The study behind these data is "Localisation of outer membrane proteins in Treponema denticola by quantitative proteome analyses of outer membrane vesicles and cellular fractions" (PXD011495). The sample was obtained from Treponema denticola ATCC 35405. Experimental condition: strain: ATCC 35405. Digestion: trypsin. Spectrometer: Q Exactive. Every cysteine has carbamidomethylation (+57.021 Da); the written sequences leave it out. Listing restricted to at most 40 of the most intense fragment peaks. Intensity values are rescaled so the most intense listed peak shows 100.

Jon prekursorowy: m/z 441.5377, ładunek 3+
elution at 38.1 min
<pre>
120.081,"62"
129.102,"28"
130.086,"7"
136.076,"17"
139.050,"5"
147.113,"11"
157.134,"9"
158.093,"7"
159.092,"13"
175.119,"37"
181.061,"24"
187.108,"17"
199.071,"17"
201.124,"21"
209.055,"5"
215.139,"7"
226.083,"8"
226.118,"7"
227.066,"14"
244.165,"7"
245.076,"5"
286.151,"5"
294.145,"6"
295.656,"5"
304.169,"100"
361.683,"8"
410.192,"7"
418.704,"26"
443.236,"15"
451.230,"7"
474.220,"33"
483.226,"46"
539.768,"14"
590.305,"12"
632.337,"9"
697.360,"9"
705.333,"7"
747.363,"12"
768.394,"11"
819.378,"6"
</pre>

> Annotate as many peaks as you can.
imm(F) 120.08
y1-NH3 158.09
y1 175.12
b2-H2O 227.07
b2 245.08
y2-H2O 286.15
y4-NH3^2 295.66
y4^2 304.17
y5^2 361.68
y6-NH3^2 410.19
y6^2 418.70
y3-NH3 443.24
y7-H2O^2 474.22
y7^2 483.23
y8^2 539.77
y4-NH3 590.31
y5-NH3 705.33
y6-NH3 819.38

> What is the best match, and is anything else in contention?
1. EDIENDFRER - 99%

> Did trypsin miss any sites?
1, located after R8.

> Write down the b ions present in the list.
b2.